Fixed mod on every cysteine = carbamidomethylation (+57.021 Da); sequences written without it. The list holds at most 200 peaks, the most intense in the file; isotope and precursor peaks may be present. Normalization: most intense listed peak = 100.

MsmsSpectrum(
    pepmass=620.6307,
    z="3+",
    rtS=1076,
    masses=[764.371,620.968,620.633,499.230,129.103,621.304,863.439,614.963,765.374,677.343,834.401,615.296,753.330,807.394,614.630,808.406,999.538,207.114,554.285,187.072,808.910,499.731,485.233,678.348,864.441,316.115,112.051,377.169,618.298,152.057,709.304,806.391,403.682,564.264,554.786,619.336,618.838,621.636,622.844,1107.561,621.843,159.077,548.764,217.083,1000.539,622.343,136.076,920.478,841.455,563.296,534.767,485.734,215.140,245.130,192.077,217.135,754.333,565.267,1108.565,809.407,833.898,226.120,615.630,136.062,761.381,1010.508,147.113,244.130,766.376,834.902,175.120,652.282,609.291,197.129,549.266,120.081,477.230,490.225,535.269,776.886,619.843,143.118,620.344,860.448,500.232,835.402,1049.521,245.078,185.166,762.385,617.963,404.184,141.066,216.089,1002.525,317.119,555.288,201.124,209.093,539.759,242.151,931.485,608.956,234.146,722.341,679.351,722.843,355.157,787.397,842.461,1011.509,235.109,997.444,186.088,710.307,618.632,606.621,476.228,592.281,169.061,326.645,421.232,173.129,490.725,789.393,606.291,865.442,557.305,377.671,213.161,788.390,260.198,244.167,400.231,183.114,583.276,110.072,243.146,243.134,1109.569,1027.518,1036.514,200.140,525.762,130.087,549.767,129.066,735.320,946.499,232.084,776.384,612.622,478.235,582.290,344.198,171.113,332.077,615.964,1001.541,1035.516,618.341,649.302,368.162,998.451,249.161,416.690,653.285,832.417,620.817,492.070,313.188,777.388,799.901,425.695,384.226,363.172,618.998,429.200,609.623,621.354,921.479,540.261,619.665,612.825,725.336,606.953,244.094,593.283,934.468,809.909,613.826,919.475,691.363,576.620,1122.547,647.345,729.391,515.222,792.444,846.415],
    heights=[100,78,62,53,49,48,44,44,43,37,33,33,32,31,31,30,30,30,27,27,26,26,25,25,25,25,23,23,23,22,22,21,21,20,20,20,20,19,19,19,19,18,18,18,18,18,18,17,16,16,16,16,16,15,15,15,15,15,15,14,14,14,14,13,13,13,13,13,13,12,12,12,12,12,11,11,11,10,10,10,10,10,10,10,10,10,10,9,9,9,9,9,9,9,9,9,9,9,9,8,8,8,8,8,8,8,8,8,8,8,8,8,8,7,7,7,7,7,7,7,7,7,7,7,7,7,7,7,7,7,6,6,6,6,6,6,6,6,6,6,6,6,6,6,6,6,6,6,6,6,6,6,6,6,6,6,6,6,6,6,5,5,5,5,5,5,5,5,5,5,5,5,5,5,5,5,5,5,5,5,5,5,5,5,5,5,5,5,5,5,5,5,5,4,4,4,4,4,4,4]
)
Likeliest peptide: DEGGRHTPFVSNYRPQ
Confidence: 0.99
Monoisotopic mass: 1858.8711 Da
Matched intensity: 46%
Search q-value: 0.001
Precursor neutral mass: 1858.870 Da
Cleavage: one end was not made by the enzyme
Order not shown by the fragments: G3-R5, P15-Q16
Explained peaks: 764.371 y6, 620.968 p+++ M+1, 620.633 p+++, 499.230 b9++, 621.304 p+++ M+2, 863.439 y7, 614.963 p-NH3+++, 765.374 y6 M+1, 677.343 y5, 615.296 p-NH3+++ M+1, 753.330 b7, 614.630 p-H2O+++, 554.285 y9++, 499.731 b9++ M+1, 678.348 y5 M+1, 864.441 y7 M+1, 377.169 b7++, 554.786 y9++ M+1, 621.636 p+++ M+3, 1107.561 y9, 548.764 b10++, 217.083 a2, 136.076 Imm-Y, 563.296 y4, 754.333 b7 M+1, 1108.565 y9 M+1, 226.120 y2-H2O, 615.630 p-NH3+++ M+2, 1010.508 y8, 244.130 y2, 766.376 y6 M+2, 652.282 b6, 549.266 b10++ M+1, 120.081 Imm-F, 490.225 b9-H2O++, 500.232 b9++ M+2, 245.078 b2, 555.288 y9++ M+2, 539.759 b10-H2O++, 679.351 y5 M+2, 1011.509 y8 M+1, 997.444 b9, 592.281 b11++, 326.645 b6++, 490.725 b9-H2O++ M+1, 865.442 y7 M+2, 377.671 b7++ M+1, 400.231 y3, 583.276 b11-H2O++, 110.072 Imm-H, 1109.569 y9 M+2, 549.767 b10++ M+2, 129.066 y1-H2O, 735.320 b7-H2O, 582.290 y15+++, 344.198 int PFV, 615.964 p-NH3+++ M+3, 649.302 b12++, 368.162 b7-H2O++, 998.451 b9 M+1, 416.690 b8-H2O++, 653.285 b6 M+1, 799.901 y14-NH3++, 425.695 b8++, 540.261 b10-H2O++ M+1, 725.336 a7, 244.094 int EGG, 515.222 b5, 846.415 y7-NH3

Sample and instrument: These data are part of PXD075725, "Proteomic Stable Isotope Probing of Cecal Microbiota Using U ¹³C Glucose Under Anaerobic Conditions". The sample: organism: mouse cecal microbiota; treatment: 100% U-13C glucose labelling; medium: deoxygenated M9 medium with 0.3 g/L sodium thioglycolate; setting: anaerobic incubation. Protein digestion was performed with trypsin. Recorded with HCD fragmentation (instrument: Orbitrap Fusion Lumos).